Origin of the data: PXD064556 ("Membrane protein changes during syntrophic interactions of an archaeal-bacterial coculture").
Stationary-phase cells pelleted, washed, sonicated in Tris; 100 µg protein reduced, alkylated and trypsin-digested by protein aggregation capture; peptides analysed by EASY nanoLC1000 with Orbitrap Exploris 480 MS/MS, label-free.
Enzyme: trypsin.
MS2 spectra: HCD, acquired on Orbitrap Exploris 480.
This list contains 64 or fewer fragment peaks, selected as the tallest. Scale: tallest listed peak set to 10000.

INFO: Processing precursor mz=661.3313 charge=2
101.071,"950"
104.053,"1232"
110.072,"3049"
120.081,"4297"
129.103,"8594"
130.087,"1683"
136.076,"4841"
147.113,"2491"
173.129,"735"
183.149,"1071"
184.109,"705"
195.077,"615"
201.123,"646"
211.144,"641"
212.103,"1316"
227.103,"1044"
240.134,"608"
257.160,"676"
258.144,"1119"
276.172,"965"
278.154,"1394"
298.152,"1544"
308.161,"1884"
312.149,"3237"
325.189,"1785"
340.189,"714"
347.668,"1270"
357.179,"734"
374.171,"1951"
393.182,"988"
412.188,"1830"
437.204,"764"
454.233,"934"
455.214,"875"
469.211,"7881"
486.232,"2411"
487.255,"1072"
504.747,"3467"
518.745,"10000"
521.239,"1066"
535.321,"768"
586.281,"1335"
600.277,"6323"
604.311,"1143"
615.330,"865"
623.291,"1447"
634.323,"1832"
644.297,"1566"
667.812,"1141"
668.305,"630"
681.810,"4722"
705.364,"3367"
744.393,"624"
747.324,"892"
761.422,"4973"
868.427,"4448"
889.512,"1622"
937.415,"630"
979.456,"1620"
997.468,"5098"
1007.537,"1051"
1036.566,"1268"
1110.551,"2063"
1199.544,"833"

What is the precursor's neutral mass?
Evaluating 2 × (m/z − 1.00728) gives 1320.648 Da.

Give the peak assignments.
147.113 y(1) +K
278.154 y(2) +M
393.182 y(3) +D
521.239 y(4) +Q
634.323 y(5) +L
705.364 y(6) +A
868.427 y(7) +Y
997.468 y(8) +E
1110.551 y(9) +L
604.311 y(10)^2 +P
212.103 b(2) +NP
325.189 b(3) +L
454.233 b(4) +E
129.103 y(1)-H2O
130.087 y(1)-NH3
979.456 y(8)-H2O
195.077 b(2)-NH3
308.161 b(3)-NH3
437.204 b(4)-NH3
184.109 a(2)
340.189 int(PLE)
357.179 int(LQD)
101.071 imm. Q
104.053 imm. M
136.076 imm. Y

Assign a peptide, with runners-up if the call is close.
NPLEYALQDMK
Confidence in the match: secure
Probable second peptide in the scan: RAEEHAENVYYMLFKPEFLQK (4+), giving b(4) 486.232, b(5) 623.291, y(6) 761.422, y(7) 889.512, b(8) 937.415, b(10) 1199.544